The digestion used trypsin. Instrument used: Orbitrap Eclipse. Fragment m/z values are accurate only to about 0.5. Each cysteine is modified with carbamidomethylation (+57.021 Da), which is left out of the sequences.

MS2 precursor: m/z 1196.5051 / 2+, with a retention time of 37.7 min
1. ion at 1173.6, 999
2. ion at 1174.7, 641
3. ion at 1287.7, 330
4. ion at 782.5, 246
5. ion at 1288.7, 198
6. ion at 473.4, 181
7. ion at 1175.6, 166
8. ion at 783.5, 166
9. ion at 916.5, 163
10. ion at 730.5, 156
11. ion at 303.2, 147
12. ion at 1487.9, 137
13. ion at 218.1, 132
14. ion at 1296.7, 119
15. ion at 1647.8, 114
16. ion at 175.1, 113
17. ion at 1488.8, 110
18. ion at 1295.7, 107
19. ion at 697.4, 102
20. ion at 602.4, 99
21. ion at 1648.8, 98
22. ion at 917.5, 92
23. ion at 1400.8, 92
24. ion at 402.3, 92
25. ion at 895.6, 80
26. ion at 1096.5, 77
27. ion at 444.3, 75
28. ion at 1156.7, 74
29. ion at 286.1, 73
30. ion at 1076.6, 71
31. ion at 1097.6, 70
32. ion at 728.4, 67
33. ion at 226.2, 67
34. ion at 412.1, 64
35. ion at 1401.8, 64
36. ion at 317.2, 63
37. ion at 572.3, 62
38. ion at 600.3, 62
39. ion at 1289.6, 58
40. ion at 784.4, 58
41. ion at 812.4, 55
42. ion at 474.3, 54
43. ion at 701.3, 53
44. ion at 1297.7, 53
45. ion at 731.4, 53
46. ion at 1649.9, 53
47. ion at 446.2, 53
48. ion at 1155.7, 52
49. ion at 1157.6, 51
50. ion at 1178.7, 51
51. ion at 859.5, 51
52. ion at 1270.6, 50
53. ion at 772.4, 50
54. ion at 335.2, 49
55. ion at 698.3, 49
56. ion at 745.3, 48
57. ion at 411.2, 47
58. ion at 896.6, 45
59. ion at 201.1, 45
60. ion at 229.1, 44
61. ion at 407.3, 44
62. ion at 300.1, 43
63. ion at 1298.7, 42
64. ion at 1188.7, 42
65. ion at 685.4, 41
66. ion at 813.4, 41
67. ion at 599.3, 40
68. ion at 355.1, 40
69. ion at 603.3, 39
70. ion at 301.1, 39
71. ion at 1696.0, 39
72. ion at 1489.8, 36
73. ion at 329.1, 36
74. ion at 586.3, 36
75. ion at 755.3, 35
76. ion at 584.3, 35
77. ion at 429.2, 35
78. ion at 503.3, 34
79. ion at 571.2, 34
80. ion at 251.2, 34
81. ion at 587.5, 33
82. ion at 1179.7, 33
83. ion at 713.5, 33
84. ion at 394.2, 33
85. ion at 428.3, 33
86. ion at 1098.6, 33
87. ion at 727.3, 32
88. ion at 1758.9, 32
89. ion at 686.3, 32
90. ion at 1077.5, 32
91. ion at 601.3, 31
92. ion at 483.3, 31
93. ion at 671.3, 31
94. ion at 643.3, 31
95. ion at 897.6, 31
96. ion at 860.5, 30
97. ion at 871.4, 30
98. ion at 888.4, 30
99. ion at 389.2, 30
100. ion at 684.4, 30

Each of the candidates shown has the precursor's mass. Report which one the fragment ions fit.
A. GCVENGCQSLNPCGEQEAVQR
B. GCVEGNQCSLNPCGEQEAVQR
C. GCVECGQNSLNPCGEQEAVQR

Candidate B: GCVEGNQCSLNPCGEQEAVQR. Matched b and y fragment ions: 19 for A, 22 for B and 18 for C.

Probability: 0.99
Peaks accounted for: 1173.6 = y10+; 1174.7 = y10+ M+1; 1287.7 = y11+; 1288.7 = y11+ M+1; 473.4 = y4+; 916.5 = y8+; 730.5 = y6+; 303.2 = y2+; 1487.9 = y13+; 218.1 = b2+; 1647.8 = y14+; 175.1 = y1+; 1488.8 = y13+ M+1; 602.4 = y5+; 1648.8 = y14+ M+1; 917.5 = y8+ M+1; 1400.8 = y12+; 402.3 = y3+; 1156.7 = y10-NH3+; 286.1 = y2-NH3+; 1076.6 = y9+; 728.4 = b7-NH3+; 1401.8 = y12+ M+1; 317.2 = b3+; 600.3 = b6-NH3+; 474.3 = y4+ M+1; 731.4 = y6+ M+1; 446.2 = b4+; 1155.7 = y10-H2O+; 1157.6 = y10-NH3+ M+1; 859.5 = y7+; 1270.6 = y11-NH3+; 745.3 = b7+; 599.3 = b6-H2O+; 603.3 = y5+ M+1; 584.3 = y5-H2O+; 503.3 = b5+; 713.5 = y6-NH3+; 428.3 = b4-H2O+; 727.3 = b7-H2O+; 1758.9 = y15-NH3+; 601.3 = b6-NH3+ M+1; 860.5 = y7+ M+1; 888.4 = b8-NH3+